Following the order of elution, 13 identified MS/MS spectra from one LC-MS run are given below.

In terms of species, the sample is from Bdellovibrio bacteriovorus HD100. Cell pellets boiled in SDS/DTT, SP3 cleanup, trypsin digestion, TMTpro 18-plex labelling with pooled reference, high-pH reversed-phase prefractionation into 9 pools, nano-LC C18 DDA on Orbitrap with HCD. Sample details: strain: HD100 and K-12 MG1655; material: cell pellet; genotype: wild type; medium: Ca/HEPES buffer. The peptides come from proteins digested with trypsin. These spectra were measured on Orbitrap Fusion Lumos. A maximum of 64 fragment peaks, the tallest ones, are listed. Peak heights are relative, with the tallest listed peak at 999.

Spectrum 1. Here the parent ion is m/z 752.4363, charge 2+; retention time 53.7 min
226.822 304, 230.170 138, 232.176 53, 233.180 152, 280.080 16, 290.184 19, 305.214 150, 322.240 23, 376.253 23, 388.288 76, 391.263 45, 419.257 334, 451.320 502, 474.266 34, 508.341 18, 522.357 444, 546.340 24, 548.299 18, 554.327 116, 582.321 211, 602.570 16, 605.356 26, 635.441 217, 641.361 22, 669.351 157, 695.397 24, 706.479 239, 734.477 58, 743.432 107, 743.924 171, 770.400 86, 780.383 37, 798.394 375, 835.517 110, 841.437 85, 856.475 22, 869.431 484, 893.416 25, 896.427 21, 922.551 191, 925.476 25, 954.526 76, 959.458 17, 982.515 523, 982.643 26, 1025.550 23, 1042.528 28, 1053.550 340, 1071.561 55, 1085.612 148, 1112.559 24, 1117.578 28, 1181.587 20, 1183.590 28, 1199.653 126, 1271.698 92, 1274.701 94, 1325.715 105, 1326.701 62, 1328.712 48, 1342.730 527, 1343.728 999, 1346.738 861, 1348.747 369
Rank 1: [+304.2071]-NYSEALAK[+304.2071]
Certainty: 99%
Modifications: a TMTpro tag on the N-terminus and a TMTpro tag on K8; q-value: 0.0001; From protein: Carbamoyl-phosphate synthase (carB, Q6MPJ5); Order taken from the database: none
Peak annotations:
305.214  intact tag
391.263  a1
419.257  b1
451.320  y1
522.357  y2
554.327  a2
582.321  b2
635.441  y3
641.361  a3
669.351  b3
706.479  y4
743.432  prec-H2O^2+
743.924  prec-NH3^2+
770.400  a4
780.383  b4-H2O
798.394  b4
835.517  y5
841.437  a5
869.431  b5
922.551  y6
954.526  a6
982.515  b6
1025.550  a7
1053.550  b7
1085.612  y7

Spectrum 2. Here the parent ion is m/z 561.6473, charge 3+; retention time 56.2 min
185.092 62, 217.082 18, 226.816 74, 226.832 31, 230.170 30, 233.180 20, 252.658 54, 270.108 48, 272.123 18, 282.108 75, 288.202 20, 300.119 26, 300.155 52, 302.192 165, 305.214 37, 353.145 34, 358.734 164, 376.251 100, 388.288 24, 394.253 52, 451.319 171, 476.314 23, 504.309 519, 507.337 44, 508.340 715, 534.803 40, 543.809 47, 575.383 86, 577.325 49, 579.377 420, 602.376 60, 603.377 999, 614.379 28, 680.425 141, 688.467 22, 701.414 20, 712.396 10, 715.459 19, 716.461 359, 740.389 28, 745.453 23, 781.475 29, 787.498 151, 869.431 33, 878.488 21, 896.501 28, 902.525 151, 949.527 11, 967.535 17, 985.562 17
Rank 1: [+304.2071]-TGNYELSYK[+304.2071]
Certainty: 90%
Modifications: a TMTpro tag on the N-terminus and a TMTpro tag on K9; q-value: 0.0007; From protein: TonB-dependent receptor (Bd1572, Q6MMQ4); Order taken from the database: T1-N3
Peak annotations:
305.214  intact tag
451.319  y1
577.325  b3
614.379  y2
701.414  y3
712.396  a4
740.389  b4
869.431  b5

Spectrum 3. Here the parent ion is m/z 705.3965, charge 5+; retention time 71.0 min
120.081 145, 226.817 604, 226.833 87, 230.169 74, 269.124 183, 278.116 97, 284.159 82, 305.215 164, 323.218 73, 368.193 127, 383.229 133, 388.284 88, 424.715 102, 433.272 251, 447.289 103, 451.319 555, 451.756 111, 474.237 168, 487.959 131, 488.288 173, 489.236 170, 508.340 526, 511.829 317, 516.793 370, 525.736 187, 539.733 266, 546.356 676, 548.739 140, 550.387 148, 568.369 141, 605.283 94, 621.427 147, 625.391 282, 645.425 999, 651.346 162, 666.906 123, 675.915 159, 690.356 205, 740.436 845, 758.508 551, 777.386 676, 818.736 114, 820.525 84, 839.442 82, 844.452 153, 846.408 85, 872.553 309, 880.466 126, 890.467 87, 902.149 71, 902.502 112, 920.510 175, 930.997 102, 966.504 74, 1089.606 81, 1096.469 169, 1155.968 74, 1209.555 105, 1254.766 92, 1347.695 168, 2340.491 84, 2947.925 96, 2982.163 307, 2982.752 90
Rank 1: [+304.2071]-K[+304.2071]VADLNTEIATASEEQSHGIAQIGK[+304.2071]
Certainty: 90%
Modifications: a TMTpro tag on the N-terminus, a TMTpro tag on K1 and a TMTpro tag on K25; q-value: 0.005; From protein: Mcp protein (mcp, Q6MPC5); Order taken from the database: K1-D4, I9-A12, S13-I20, A21-Q22
Peak annotations:
305.215  intact tag
451.319  y1
508.340  y2
511.829  b4^2+
568.369  b5^2+
621.427  y3
625.391  b6^2+
666.906  b7-H2O^2+
675.915  b7^2+
740.436  b8^2+
820.525  y5
844.452  y13^2+

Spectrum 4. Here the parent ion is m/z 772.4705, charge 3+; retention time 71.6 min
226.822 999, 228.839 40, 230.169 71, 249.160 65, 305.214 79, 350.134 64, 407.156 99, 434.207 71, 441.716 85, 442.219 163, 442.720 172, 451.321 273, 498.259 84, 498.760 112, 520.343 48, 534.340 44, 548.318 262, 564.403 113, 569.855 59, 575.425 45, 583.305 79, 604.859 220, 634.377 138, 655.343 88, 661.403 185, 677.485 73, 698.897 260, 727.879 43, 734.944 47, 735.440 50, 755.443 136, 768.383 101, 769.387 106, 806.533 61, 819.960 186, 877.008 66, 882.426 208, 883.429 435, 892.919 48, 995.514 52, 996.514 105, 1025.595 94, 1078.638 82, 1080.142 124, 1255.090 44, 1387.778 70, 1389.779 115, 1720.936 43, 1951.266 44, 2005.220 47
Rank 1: [+304.2071]-K[+304.2071]ATSAAEEIEILK[+304.2071]
Certainty: 99%
Modifications: a TMTpro tag on the N-terminus, a TMTpro tag on K1 and a TMTpro tag on K13; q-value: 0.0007; From protein: Ribonuclease H (rnhA, Q6MIM3); Order taken from the database: K1-A5
Peak annotations:
305.214  intact tag
451.321  y1
534.340  b5^2+
564.403  y2
569.855  b6^2+
634.377  b7^2+
677.485  y3
698.897  b8^2+
755.443  b9^2+
806.533  y4
819.960  b10^2+
1389.779  y10-NH3

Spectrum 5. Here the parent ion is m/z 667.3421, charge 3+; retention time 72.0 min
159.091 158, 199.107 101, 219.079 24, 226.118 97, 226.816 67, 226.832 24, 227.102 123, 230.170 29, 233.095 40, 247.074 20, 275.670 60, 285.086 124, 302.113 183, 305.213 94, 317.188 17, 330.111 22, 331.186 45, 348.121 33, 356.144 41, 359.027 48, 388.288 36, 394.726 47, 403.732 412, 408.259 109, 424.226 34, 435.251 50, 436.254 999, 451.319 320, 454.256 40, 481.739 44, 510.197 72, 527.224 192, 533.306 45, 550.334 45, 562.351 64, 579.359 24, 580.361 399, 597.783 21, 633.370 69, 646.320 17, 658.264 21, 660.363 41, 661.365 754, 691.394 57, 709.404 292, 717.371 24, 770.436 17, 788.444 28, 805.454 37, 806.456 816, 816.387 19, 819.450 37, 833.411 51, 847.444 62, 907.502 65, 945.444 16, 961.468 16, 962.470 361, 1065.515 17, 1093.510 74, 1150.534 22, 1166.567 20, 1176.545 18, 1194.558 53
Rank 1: [+304.2071]-MPQWDMTPEEK[+304.2071]
Certainty: 99%
Modifications: a TMTpro tag on the N-terminus and a TMTpro tag on K11; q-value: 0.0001; From protein: Probable lipoprotein (lemA, Q6MNN7); Order taken from the database: none
Peak annotations:
159.091  imm(W)
199.107  int(TP)
219.079  int(DM-CO)
226.118  int(PQ)
227.102  int(PE)
233.095  int(MT)
247.074  int(DM)
302.113  int(WD)
305.213  intact tag
330.111  int(DMT-H2O)
348.121  int(DMT)
356.144  int(PEE)
394.726  y4-H2O^2+
403.732  y4^2+
408.259  a1
436.254  b1
451.319  y1
454.256  y5^2+
527.224  int(PQWD)
533.306  b2
562.351  y2-H2O
580.361  y2
633.370  a3
658.264  int(PQWDM)
661.365  b3
691.394  y3-H2O
709.404  y3
788.444  y4-H2O
806.456  y4
819.450  a4
847.444  b4
907.502  y5
945.444  b5-NH3
962.470  b5
1065.515  a6
1093.510  b6
1166.567  a7
1176.545  b7-H2O
1194.558  b7

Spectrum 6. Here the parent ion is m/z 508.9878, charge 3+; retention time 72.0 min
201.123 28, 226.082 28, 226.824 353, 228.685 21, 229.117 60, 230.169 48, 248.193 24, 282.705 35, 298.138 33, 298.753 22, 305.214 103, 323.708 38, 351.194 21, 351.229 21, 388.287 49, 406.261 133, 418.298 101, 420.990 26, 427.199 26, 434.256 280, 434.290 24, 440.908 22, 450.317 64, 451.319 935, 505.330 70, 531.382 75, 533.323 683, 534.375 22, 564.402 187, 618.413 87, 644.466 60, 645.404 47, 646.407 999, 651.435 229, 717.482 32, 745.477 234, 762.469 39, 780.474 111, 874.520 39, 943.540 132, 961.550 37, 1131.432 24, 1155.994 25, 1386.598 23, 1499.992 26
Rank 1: [+304.2071]-EVLVESLK[+304.2071]
Certainty: 99%
Modifications: a TMTpro tag on the N-terminus and a TMTpro tag on K8; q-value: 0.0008; From protein: Uncharacterized protein (Bd1106, Q6MNX2); Order taken from the database: none
Peak annotations:
201.123  int(SL)
229.117  int(VE)
282.705  y2^2+
305.214  intact tag
406.261  a1
434.256  b1
434.290  y1-NH3
451.319  y1
505.330  a2
533.323  b2
564.402  y2
618.413  a3
646.407  b3
651.435  y3
717.482  a4
745.477  b4
762.469  y4-H2O
780.474  y4
874.520  b5
943.540  b6-H2O
961.550  b6

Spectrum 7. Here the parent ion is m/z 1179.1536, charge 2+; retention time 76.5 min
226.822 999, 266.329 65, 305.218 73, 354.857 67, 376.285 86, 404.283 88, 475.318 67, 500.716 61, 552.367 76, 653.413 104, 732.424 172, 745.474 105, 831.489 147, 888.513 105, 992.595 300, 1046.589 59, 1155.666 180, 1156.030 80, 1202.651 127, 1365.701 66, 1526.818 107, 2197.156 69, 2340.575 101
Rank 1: [+304.2071]-VAQEVGWQYPEITTK[+304.2071]
Certainty: 99%
Modifications: a TMTpro tag on the N-terminus and a TMTpro tag on K15; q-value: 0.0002; From protein: 3-isopropylmalate dehydrogenase (leuB, Q6MNJ0); Order taken from the database: Q3-E4, W7-Q8, P10-I12, T14-K15
Peak annotations:
376.285  a1
404.283  b1
475.318  b2
552.367  y2
653.413  y3
732.424  b4
831.489  b5
888.513  b6
992.595  y6
1155.666  y7
1202.651  b8
1365.701  b9
1526.818  y10

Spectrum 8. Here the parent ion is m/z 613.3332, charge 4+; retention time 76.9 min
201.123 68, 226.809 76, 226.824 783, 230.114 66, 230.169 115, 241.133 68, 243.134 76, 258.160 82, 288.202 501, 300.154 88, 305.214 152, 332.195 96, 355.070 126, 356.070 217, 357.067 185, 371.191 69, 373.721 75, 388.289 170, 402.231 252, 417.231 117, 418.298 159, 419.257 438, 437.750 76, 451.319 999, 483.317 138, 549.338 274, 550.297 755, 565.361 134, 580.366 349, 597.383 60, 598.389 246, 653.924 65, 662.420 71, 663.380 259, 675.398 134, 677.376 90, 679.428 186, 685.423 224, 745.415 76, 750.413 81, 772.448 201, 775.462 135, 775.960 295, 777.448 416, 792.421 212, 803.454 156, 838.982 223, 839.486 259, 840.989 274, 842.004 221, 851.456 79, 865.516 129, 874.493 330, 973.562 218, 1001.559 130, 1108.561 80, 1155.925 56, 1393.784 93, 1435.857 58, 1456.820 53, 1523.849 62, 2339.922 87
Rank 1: [+304.2071]-NMISTAEGIEVTQSSFK[+304.2071]
Certainty: 99%
Modifications: a TMTpro tag on the N-terminus and a TMTpro tag on K17; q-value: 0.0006; From protein: Uncharacterized protein (Bd2361, Q6MKM7); Order taken from the database: A6-G8, I9-V11, T12-Q13
Peak annotations:
300.154  int(EGI)
305.214  intact tag
371.191  int(AEGI)
419.257  b1
451.319  y1
550.297  b2
598.389  y2
663.380  b3
685.423  y3
750.413  b4
772.448  y4
851.456  b5
1001.559  y6
1108.561  b8

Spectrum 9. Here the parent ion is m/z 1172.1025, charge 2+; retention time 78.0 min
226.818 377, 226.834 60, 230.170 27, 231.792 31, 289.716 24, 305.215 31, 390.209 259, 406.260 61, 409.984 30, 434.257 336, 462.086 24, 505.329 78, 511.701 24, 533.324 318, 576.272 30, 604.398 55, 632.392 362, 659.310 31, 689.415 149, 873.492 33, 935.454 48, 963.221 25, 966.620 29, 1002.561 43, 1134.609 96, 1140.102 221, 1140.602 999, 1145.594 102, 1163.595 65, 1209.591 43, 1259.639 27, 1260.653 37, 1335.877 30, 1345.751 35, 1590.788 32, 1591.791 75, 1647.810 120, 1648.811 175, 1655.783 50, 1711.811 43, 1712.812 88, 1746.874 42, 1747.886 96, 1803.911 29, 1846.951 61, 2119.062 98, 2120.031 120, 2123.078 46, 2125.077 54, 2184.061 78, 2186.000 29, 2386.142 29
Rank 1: [+304.2071]-EVVGPSFNPIYIM[+15.9949]ADSGAR
Certainty: 90%
Modifications: a TMTpro tag on the N-terminus and oxidation on M13; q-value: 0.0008; From protein: DNA-directed RNA polymerase subunit beta' (rpoC, Q6MJ10); Order taken from the database: P5-S6, F7-N8, P9-M13, A14-D15, S16-R19
Peak annotations:
305.215  intact tag
390.209  y4
406.260  a1
434.257  b1
505.329  a2
533.324  b2
576.272  y6
604.398  a3
632.392  b3
659.310  y7-CH4SO
689.415  b4
873.492  b6
935.454  y9-CH4SO
1002.561  b7-H2O
1134.609  b8
1140.102  prec-CH4SO^2+
1145.594  y11-CH4SO
1163.595  prec-NH3^2+
1209.591  y11
1259.639  y12-CH4SO
1260.653  y12-CH4SO isotope
1590.788  y15-CH4SO
1647.810  y16-CH4SO
1648.811  y16-CH4SO isotope
1711.811  y16
1712.812  y16 isotope
1746.874  y17-CH4SO

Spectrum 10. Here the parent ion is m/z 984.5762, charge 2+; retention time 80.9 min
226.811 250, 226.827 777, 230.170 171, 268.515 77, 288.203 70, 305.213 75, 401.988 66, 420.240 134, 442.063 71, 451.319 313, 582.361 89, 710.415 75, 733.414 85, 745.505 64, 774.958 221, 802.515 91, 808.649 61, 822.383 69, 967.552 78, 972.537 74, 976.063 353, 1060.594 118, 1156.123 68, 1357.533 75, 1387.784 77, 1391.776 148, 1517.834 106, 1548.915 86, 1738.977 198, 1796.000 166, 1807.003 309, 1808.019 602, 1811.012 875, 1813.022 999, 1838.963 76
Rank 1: [+304.2071]-DIIREELAAAMK[+304.2071]
Certainty: 90%
Modifications: a TMTpro tag on the N-terminus and a TMTpro tag on K12; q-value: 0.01; From protein: Outer membrane protein beta-barrel domain-containing protein (Bd1542, Q6MMT1); Order taken from the database: I2-R4, L7-A10
Peak annotations:
305.213  intact tag
420.240  b1
451.319  y1
582.361  y2
774.958  y11^2+
802.515  b4
976.063  prec-NH3^2+
1060.594  b6
1517.834  b11
1548.915  y11

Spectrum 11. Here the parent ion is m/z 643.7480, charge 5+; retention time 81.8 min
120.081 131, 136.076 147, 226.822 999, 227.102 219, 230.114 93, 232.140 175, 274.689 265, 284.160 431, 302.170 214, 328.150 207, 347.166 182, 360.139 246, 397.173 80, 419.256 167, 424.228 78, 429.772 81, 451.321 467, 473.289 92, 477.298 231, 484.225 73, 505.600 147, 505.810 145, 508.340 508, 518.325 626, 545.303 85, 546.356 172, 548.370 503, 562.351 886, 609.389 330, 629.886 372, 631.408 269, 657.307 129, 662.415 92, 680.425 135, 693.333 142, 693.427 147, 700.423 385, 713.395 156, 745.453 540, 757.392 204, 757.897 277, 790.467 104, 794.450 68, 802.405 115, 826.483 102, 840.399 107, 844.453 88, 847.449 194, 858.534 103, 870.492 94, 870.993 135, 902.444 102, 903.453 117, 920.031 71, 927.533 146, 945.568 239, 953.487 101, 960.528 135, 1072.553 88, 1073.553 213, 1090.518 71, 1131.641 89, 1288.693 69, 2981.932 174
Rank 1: [+304.2071]-NVLNLSPDTTIEITQYQNDAATGK[+304.2071]
Certainty: 90%
Modifications: a TMTpro tag on the N-terminus and a TMTpro tag on K24; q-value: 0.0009; From protein: FecR protein domain-containing protein (Bd2642, Q6MJX4); Order taken from the database: P7-A20
Peak annotations:
136.076  imm(Y)
230.114  int(ATG)
419.256  b1
451.321  y1
508.340  y2
518.325  b2
609.389  y3
631.408  b3
657.307  int(PDTTIE)
662.415  y4-H2O
680.425  y4
745.453  b4
858.534  b5
945.568  b6

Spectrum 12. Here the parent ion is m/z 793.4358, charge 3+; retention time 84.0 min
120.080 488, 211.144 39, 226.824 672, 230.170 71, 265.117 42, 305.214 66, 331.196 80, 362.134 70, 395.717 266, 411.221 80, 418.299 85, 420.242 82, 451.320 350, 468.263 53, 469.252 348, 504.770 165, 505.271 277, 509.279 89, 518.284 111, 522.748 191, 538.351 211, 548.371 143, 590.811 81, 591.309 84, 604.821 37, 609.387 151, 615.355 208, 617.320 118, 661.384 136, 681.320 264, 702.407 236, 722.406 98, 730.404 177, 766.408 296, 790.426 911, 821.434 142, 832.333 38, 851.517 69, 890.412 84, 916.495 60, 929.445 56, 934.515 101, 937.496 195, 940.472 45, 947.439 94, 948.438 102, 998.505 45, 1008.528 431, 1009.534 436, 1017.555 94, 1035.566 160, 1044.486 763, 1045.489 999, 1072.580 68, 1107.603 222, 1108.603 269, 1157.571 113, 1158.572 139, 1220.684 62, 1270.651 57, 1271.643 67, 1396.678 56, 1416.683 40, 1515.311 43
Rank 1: [+304.2071]-SSLNDLTYESILEASK[+304.2071]
Certainty: 90%
Modifications: a TMTpro tag on the N-terminus and a TMTpro tag on K16; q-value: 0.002; From protein: J domain-containing protein (Bd3790, Q6MGX9); Order taken from the database: S1-D5, Y8-I11, L12-E13
Peak annotations:
305.214  intact tag
451.320  y1
538.351  y2
609.387  y3
821.434  b5
851.517  y5
916.495  b6-H2O
934.515  b6
1017.555  b7-H2O
1035.566  b7
1396.678  b10-H2O

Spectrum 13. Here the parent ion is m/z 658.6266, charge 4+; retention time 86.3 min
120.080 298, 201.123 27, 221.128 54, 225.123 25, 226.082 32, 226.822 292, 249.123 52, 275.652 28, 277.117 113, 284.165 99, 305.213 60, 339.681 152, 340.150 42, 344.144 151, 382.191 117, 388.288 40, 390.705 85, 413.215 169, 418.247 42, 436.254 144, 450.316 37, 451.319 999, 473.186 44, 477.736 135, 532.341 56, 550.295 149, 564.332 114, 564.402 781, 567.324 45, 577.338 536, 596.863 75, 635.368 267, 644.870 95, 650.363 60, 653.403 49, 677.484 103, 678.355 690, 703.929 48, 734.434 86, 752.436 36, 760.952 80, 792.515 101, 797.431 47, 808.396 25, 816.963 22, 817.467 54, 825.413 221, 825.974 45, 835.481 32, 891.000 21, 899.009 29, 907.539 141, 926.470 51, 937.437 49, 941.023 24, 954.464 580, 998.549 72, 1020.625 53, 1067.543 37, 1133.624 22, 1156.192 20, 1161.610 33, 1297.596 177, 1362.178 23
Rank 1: [+304.2071]-TSAAVTFENTIETIELK[+304.2071]R
Certainty: 99%
Modifications: a TMTpro tag on the N-terminus and a TMTpro tag on K17; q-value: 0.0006; From protein: Putative methyltransferase (Bd0926, Q6MPD1); Order taken from the database: T1-A3, F7-E8, T13-R18
Peak annotations:
120.080  imm(F)
305.213  intact tag
532.341  y6^2+
564.332  b3
596.863  y7^2+
635.368  b4
653.403  y8^2+
703.929  y9^2+
734.434  b5
752.436  y10-NH3^2+
760.952  y10^2+
816.963  y11-NH3^2+
817.467  b6-H2O
835.481  b6
899.009  y12^2+
941.023  y13-NH3^2+
Likely interfering peptide: [+304.2071]-MNQFEIDDLLK[+304.2071], charge 3, m/z 658.70; its peaks: y1 451.319, b2 550.295, y2 564.402, y3 677.484, b3 678.355, y4 792.515, y5 907.539, b5 954.464, y6 1020.625, b6 1067.543, b8 1297.596